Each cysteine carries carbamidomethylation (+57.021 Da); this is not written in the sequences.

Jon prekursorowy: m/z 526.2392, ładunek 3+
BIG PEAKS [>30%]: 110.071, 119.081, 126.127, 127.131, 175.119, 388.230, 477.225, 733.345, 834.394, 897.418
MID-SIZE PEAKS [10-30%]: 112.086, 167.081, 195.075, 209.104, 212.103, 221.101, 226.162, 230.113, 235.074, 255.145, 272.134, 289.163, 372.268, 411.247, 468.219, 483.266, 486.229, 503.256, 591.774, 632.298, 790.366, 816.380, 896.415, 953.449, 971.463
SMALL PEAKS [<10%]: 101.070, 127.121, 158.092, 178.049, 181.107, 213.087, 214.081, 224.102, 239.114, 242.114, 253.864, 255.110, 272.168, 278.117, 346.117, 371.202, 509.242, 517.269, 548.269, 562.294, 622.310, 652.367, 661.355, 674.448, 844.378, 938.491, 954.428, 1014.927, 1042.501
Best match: TQM[+15.9949]SAAHTTEDVNR
Conf.: 0.99
Modifications: oxidation on M3
Monoisotopic mass: 1575.6947 Da
Precursor mass error: +0.7 ppm
Intensity explained: 58%
Bonds covered: 10 of 13
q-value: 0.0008
Precursor neutral mass: 1575.696 Da
Order not shown by the fragments: T1-Q2, M3-A5
Peak identities:
* 101.070 = immonium Q
* 110.071 = immonium H
* 112.086 = immonium R-NH3
* 158.092 = y1-NH3
* 175.119 = y1
* 181.107 = int(AH-CO)
* 209.104 = int(AH)
* 212.103 = b2-H2O
* 213.087 = b2-NH3
* 221.101 = int(HT-H2O)
* 230.113 = b2
* 235.074 = int(M[+15.9949]S)
* 239.114 = int(HT)
* 272.134 = y2-NH3
* 289.163 = y2
* 371.202 = y3-NH3
* 388.230 = y3
* 477.225 = y8-H2O 2+
* 486.229 = y8 2+
* 503.256 = y4
* 548.269 = y10-H2O 2+
* 591.774 = y11-H2O 2+
* 632.298 = y5
* 733.345 = y6
* 816.380 = y7-H2O
* 834.394 = y7
* 953.449 = y8-H2O
* 954.428 = y8-NH3
* 971.463 = y8
* 1042.501 = y9

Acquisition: The sample was prepared from Actinosynnema pretiosum. enzyme=trypsin. How were the spectra acquired? On Orbitrap Fusion Lumos, using HCD.